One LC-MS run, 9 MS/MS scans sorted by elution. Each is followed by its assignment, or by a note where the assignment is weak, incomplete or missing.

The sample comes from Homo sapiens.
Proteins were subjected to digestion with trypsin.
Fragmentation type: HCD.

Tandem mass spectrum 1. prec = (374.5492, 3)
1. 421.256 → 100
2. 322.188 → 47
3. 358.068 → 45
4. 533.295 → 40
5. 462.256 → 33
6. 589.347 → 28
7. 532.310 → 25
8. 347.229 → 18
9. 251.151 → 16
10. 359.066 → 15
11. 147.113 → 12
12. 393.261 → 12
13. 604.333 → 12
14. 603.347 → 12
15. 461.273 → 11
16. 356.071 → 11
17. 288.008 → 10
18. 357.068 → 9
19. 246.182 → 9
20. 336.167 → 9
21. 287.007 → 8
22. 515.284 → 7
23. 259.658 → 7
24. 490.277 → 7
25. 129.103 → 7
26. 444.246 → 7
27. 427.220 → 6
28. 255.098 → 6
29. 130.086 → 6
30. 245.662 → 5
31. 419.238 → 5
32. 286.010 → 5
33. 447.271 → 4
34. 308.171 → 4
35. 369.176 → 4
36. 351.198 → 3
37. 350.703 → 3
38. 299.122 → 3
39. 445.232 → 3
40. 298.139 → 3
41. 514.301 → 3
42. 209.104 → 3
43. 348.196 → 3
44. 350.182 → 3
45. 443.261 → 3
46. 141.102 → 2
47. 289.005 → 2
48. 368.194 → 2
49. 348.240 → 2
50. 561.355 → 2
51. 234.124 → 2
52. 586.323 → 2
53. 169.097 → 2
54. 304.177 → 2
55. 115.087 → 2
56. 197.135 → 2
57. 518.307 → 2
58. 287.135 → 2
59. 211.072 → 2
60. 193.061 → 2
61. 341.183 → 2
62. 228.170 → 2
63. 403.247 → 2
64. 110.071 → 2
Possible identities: {"LHAVPAAN(+0.98)TVK": "95%"}
Elemental formula: C50H84N14O15
Protein's organism: Homo sapiens
Precursor neutral mass: 1120.626 Da
Marked peaks: 110.071 H immonium, 129.103 y1-H2O, 130.086 y1-NH3, 141.102 int. PA-CO, 147.113 y1, 169.097 int. PA, 209.104 int. HA, 228.170 y2-H2O, 246.182 y2, 251.151 b2, 259.658 b5²⁺, 304.177 b3-H2O, 308.171 int. HAV, 322.188 b3, 347.229 y3, 351.198 y7²⁺, 393.261 a4, 403.247 b4-H2O, 421.256 b4, 444.246 y4-H2O, 445.232 y4-NH3, 462.256 y4, 515.284 y5-H2O, 518.307 b5, 533.295 y5, 561.355 a6, 586.323 y6-H2O, 589.347 b6, 604.333 y6

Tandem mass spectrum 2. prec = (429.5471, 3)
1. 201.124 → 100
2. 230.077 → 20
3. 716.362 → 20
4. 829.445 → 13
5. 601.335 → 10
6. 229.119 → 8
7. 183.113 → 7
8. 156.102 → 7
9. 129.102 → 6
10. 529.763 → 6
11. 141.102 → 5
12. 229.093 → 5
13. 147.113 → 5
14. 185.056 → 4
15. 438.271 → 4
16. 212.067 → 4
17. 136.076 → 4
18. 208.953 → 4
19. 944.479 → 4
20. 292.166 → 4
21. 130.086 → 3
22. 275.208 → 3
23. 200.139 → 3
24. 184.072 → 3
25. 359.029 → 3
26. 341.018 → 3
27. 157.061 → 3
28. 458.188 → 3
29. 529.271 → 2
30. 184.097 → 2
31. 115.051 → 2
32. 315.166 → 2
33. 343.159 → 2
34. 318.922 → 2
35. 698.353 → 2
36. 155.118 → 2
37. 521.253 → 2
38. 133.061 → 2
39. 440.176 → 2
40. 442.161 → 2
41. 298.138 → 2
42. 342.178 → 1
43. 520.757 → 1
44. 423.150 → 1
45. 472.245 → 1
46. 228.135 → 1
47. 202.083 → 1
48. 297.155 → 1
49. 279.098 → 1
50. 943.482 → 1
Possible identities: {"DINN(+0.98)IDYYKK": "65%", "DIN(+0.98)NIDYYKK": "30%"}
The doubt is over which residue is modified.
Protein's organism: Homo sapiens
Precursor neutral mass: 1285.619 Da
Marked peaks under the best match: 129.102 y1-H2O, 130.086 y1-NH3, 136.076 Y immonium, 147.113 y1, 200.139 int. IN-CO, 201.124 a2, 202.083 int. NN(+0.98)-CO, 228.135 int. IN, 229.119 b2, 230.077 int. NN(+0.98), 275.208 y2, 279.098 int. DY, 292.166 int. YK, 315.166 a3, 343.159 b3, 438.271 y3, 440.176 b4-H2O, 442.161 int. DYY, 458.188 b4, 520.757 y8-H2O²⁺, 521.253 y8-NH3²⁺, 529.763 y8²⁺, 601.335 y4, 698.353 y5-H2O, 716.362 y5, 829.445 y6, 944.479 y7

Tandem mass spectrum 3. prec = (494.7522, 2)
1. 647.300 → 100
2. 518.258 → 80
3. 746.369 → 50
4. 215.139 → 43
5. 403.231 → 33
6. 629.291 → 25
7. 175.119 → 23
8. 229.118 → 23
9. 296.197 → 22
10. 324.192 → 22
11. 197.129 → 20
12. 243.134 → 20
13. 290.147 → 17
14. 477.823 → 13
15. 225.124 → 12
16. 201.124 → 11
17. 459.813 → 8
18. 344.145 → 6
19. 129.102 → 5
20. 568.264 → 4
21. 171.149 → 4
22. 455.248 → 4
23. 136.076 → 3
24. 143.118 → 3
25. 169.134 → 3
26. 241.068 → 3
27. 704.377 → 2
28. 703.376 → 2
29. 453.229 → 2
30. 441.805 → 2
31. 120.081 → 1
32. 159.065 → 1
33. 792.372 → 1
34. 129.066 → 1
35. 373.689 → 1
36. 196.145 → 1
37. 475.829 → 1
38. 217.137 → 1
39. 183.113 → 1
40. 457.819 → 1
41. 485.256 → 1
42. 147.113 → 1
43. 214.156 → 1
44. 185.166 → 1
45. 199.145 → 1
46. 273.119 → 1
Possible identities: {"Q(+0.98)LVEDLDR": "99%"}
Elemental formula: C41H69N11O17
Precursor neutral mass: 987.490 Da
Marked peaks: 175.119 y1, 201.124 int. VE-CO, 215.139 a2, 225.124 b2-H2O, 229.118 int. VE, 243.134 b2, 273.119 y2-NH3, 290.147 y2, 324.192 b3-H2O, 344.145 int. VED, 373.689 y6²⁺, 403.231 y3, 518.258 y4, 568.264 b5-H2O, 629.291 y5-H2O, 647.300 y5, 746.369 y6

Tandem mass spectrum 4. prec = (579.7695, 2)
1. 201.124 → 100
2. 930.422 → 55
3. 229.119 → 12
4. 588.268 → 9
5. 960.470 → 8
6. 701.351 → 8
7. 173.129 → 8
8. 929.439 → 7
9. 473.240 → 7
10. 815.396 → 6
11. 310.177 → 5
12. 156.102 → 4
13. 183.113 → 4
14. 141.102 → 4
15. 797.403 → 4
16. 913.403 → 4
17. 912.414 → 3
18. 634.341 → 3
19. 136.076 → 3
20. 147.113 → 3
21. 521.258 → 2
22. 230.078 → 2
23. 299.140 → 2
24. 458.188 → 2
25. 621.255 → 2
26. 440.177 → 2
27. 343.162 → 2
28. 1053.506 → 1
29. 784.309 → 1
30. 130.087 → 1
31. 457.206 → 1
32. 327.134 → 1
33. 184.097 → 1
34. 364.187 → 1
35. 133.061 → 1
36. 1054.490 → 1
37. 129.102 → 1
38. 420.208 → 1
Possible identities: {"DIN(+0.98)NIDYYK": "65%", "DINN(+0.98)IDYYK": "30%"}
The doubt is over which residue is modified.
Protein's organism: Homo sapiens
Precursor neutral mass: 1157.524 Da
Marked peaks under the best match: 129.102 y1-H2O, 130.087 y1-NH3, 136.076 Y immonium, 147.113 y1, 201.124 a2, 229.119 b2, 230.078 int. N(+0.98)N, 299.140 int. YY-CO, 310.177 y2, 327.134 int. YY, 343.162 int. IN(+0.98)N, 440.177 b4-H2O, 457.206 y7-NH3²⁺, 458.188 b4, 473.240 y3, 588.268 y4, 701.351 y5, 815.396 y6, 912.414 y7-H2O, 913.403 y7-NH3, 930.422 y7

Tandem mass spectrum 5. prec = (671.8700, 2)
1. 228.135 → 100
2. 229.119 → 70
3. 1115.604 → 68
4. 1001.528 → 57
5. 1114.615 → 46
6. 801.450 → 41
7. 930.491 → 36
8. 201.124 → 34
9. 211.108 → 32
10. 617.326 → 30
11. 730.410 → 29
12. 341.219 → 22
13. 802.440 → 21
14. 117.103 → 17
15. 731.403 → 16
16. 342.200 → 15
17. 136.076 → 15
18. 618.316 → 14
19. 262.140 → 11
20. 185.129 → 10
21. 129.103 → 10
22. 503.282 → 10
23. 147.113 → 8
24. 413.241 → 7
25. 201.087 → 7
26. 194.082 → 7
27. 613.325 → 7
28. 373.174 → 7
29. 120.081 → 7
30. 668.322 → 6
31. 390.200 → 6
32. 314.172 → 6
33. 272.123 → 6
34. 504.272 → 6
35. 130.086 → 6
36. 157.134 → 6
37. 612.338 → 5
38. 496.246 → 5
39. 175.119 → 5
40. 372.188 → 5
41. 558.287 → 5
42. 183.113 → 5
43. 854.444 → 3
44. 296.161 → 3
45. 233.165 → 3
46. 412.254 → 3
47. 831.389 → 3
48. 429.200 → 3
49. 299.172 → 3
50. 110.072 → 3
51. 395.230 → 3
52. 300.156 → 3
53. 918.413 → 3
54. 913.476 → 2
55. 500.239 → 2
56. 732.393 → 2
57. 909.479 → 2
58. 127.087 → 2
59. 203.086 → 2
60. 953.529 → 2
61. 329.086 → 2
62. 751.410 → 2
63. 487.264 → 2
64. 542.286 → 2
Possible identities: {"VQIAEAINLQDK picked at isotope +1": "80%", "VQ(+0.98)IAEAINLQDK": "10%"}
Deamidation and a 13C precursor both add about 1 Da.
Protein's organism: Homo sapiens
Precursor neutral mass: 1341.725 Da (M+1 peak)
Marked peaks under the best match: 129.103 y1-H2O, 130.086 y1-NH3, 147.113 y1, 157.134 int. IA-CO, 185.129 int. IA, 201.087 int. AE, 211.108 b2-NH3, 228.135 b2, 262.140 y2, 272.123 int. AEA, 296.161 int. IAE-H2O, 299.172 int. AIN, 314.172 int. IAE, 341.219 b3, 372.188 y3-H2O, 373.174 y3-NH3, 390.200 y3, 395.230 b4-NH3, 412.254 b4, 503.282 y4, 612.338 b6, 613.325 y11-NH3²⁺, 617.326 y5, 730.410 y6, 801.450 y7, 930.491 y8, 1001.528 y9, 1114.615 y10

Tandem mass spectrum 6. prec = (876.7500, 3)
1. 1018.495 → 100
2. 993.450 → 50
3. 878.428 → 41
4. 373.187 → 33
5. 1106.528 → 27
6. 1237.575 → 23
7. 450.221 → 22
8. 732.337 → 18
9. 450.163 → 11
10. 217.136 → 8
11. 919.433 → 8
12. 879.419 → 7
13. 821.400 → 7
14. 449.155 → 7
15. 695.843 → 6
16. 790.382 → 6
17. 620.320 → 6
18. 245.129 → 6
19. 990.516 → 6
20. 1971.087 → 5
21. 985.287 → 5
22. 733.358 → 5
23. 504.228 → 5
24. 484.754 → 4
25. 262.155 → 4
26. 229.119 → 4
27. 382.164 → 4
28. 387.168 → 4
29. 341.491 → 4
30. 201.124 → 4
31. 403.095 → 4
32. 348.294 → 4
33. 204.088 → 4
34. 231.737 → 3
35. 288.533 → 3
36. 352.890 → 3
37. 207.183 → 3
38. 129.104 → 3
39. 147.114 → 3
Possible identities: {"VELHSHSEVPFQMLDGNSGLSSEK picked at isotope +1": "90%"}
Elemental formula: C112H175N31O40S
Protein's organism: Homo sapiens
Precursor neutral mass: 2627.228 Da (M+1 peak)
Marked peaks: 129.104 y1-H2O, 147.114 y1, 201.124 a2, 217.136 int. PF-CO, 229.119 b2, 245.129 int. PF, 373.187 int. PFQ, 450.221 y4, 504.228 int. PFQM, 620.320 y6, 695.843 b12²⁺, 732.337 int. PFQMLD, 790.382 b7, 821.400 y8, 878.428 y9, 919.433 b8, 993.450 y10, 1018.495 b9, 1106.528 y11, 1237.575 y12

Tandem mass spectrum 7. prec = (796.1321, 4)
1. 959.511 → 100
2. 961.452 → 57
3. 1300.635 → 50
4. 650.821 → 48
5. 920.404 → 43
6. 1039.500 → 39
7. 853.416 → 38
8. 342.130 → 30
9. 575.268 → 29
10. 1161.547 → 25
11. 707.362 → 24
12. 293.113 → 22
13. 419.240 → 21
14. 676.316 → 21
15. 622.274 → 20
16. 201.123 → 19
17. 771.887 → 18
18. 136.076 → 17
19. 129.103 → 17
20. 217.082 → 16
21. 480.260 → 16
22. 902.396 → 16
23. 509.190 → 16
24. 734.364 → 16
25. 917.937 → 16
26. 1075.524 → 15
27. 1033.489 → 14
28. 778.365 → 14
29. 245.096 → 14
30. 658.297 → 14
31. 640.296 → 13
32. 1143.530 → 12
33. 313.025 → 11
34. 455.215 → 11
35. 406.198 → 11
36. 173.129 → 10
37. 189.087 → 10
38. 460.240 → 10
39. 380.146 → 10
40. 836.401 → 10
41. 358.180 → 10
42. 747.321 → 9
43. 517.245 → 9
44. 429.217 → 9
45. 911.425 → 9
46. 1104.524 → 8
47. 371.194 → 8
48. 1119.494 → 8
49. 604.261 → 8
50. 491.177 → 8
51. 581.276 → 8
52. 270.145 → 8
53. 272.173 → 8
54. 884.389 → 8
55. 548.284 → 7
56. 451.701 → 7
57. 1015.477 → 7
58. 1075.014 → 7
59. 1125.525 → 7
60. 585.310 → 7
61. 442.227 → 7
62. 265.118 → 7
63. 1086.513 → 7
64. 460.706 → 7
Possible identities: {"LSSTADTPM(+15.99)LAGVSEYELPEDPKWEFPR": "99%"}
Elemental formula: C142H213N33O48S
Protein's organism: Homo sapiens
Precursor neutral mass: 3180.499 Da
Marked peaks: 136.076 Y immonium, 173.129 a2, 189.087 int. ST, 201.123 b2, 217.082 int. DT, 245.096 int. PM(+15.99), 265.118 int. EY-CO, 270.145 b3-H2O, 272.173 y2, 293.113 int. EY, 342.130 int. PED, 358.180 int. PM(+15.99)L, 371.194 b4-H2O, 380.146 int. SEY, 406.198 int. YEL, 419.240 y3, 429.217 int. PM(+15.99)LA, 442.227 b5-H2O, 455.215 int. LPED, 460.240 b5, 480.260 y7²⁺, 509.190 int. SEYE, 548.284 y4, 575.268 b6, 585.310 int. PM(+15.99)LAGV, 650.821 y10²⁺, 676.316 b7, 707.362 y11²⁺, 734.364 y5, 771.887 y12²⁺, 853.416 y13²⁺, 902.396 b9-H2O, 917.937 y14²⁺, 920.404 b9, 959.511 y7, 961.452 y15²⁺, 1015.477 b10-H2O, 1033.489 b10, 1039.500 y17²⁺, 1075.014 y18²⁺, 1075.524 y18²⁺ 13C, 1086.513 b11-H2O, 1104.524 b11, 1143.530 b12-H2O, 1161.547 b12, 1300.635 y10

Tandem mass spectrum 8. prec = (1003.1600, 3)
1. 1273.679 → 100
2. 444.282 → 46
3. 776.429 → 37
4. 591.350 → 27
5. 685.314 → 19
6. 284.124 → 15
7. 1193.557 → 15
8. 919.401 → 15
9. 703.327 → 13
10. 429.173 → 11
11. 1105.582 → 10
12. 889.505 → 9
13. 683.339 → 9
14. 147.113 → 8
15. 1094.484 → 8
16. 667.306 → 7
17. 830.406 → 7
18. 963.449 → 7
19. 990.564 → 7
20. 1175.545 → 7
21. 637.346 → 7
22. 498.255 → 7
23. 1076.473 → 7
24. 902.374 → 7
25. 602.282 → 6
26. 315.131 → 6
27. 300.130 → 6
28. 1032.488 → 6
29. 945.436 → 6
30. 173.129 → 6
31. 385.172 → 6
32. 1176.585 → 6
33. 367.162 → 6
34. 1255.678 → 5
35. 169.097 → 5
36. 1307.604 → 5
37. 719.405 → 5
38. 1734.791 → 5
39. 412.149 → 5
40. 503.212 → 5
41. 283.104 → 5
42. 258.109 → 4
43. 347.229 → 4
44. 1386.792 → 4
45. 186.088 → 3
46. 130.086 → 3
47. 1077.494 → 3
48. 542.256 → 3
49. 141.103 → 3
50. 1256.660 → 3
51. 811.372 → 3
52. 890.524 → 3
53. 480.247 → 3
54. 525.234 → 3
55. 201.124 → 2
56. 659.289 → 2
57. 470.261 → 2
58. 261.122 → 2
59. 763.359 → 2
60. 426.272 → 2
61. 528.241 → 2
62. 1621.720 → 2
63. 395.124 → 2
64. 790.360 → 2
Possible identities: {"TVGTQDTPYMVNGQEIPADTLGQFPSIK": "99%"}
Elemental formula: C132H207N33O45S
Protein's organism: Homo sapiens
Precursor neutral mass: 3006.458 Da
Marked peaks: 130.086 y1-NH3, 141.103 int. PA-CO, 147.113 y1, 169.097 int. PA, 173.129 a2, 186.088 int. GQ, 201.124 b2, 258.109 int. QE, 261.122 int. PY, 284.124 int. PAD, 300.130 int. NGQ, 315.131 int. GQE, 347.229 y3, 385.172 int. PADT, 426.272 y4-H2O, 429.173 int. NGQE, 444.282 y4, 498.255 int. PADTL, 591.350 y5, 602.282 b6, 637.346 y12²⁺, 685.314 b7-H2O, 703.327 b7, 719.405 y6, 776.429 y7, 889.505 y8, 945.436 b9-H2O, 963.449 b9, 990.564 y9, 1076.473 b10-H2O, 1094.484 b10, 1105.582 y10, 1175.545 b11-H2O, 1193.557 b11, 1255.678 y12-H2O, 1256.660 y12-NH3, 1273.679 y12, 1307.604 b12, 1621.720 b15, 1734.791 b16

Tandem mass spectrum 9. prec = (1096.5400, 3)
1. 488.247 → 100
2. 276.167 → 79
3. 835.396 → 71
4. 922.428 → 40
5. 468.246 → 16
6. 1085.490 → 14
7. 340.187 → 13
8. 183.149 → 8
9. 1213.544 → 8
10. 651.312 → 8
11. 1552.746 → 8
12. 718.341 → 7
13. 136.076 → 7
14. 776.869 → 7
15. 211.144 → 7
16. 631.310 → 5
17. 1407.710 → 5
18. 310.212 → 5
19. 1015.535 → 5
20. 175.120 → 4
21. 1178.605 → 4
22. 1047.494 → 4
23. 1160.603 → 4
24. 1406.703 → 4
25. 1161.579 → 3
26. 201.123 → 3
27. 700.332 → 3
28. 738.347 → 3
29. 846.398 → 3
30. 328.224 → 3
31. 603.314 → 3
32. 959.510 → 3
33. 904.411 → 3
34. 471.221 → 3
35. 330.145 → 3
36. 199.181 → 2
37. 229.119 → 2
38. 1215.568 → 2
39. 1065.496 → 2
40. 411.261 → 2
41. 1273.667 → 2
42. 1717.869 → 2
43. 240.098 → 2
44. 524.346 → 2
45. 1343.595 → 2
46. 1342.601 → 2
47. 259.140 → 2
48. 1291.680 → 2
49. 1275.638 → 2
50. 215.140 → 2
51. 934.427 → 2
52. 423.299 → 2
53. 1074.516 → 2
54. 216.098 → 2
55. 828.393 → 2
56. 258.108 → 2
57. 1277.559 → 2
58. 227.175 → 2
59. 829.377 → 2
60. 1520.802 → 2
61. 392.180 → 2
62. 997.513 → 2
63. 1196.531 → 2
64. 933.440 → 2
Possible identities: {"ILTLTTNEEYLDLSQPLEQYSPSYPDTR picked at isotope +1": "90%"}
Elemental formula: C146H224N34O52
Protein's organism: Homo sapiens
Precursor neutral mass: 3286.598 Da (M+1 peak)
Marked peaks: 136.076 Y immonium, 175.120 y1, 183.149 int. PL-CO, 199.181 a2, 201.123 int. LS, 211.144 int. PL, 215.140 int. LT, 216.098 int. TN, 227.175 b2, 229.119 int. LD, 240.098 int. EQ-H2O, 258.108 int. EQ, 259.140 y2-NH3, 276.167 y2, 310.212 b3-H2O, 328.224 b3, 340.187 int. PLE, 392.180 int. YLD, 423.299 b4-H2O, 468.246 int. QPLE, 471.221 y4-NH3, 488.247 y4, 524.346 b5-H2O, 631.310 int. PLEQY, 651.312 y5, 718.341 int. PLEQYS, 738.347 y6, 776.869 y13²⁺, 835.396 y7, 904.411 y8-H2O, 922.428 y8, 997.513 b9-H2O, 1015.535 b9, 1085.490 y9, 1161.579 b10-NH3, 1178.605 b10, 1196.531 y10-NH3, 1213.544 y10, 1273.667 b11-H2O, 1291.680 b11, 1342.601 y11, 1343.595 y11 13C, 1406.703 b12, 1407.710 b12 13C, 1552.746 y13, 1717.869 b15-NH3